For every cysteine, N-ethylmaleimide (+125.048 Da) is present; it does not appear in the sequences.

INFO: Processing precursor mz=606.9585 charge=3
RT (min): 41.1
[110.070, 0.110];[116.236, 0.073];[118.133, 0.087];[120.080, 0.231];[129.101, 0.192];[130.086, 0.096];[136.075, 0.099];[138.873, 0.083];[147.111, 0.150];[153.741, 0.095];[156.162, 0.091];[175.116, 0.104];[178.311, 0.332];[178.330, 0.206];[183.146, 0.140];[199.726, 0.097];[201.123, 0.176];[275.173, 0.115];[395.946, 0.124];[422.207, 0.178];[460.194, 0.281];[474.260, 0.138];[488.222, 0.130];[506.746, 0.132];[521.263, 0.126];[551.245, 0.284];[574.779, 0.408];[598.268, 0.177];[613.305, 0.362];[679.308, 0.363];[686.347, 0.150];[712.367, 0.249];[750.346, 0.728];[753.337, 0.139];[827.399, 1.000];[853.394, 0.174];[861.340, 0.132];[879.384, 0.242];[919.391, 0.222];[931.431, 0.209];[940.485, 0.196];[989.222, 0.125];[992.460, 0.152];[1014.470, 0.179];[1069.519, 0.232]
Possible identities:
* GRQVGDVDLEAQEM(ox)QK: very high, 99%
Monoisotopic mass: 1817.8578 Da
Mass error: -2.3 ppm
Cleavages seen: 10 of 15
Neutral mass: 1817.854 Da
Residues whose order the peaks leave open: G1-D6
Peak assignments:
827.399 → b8
750.346 → y6
679.308 → y5
613.305 → b6
551.245 → y4
712.367 → b7
879.384 → y7
1069.519 → b10
940.485 → b9
129.101 → y1-H2O
422.207 → y3
992.460 → y8
686.347 → y6-CH4SO
147.111 → y1
488.222 → y8-NH3++
275.173 → y2
130.086 → y1-NH3

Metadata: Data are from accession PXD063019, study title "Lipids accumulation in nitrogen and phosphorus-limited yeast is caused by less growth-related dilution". Organisms in this study: Yarrowia lipolytica and Rhodotorula toruloides. Conditions of this sample: strain: IFO0880; material: cells; method: label-free data-dependent acquisition, Orbitrap Fusion Lumos. Digestion enzyme: trypsin. For these spectra the fragmentation method was HCD.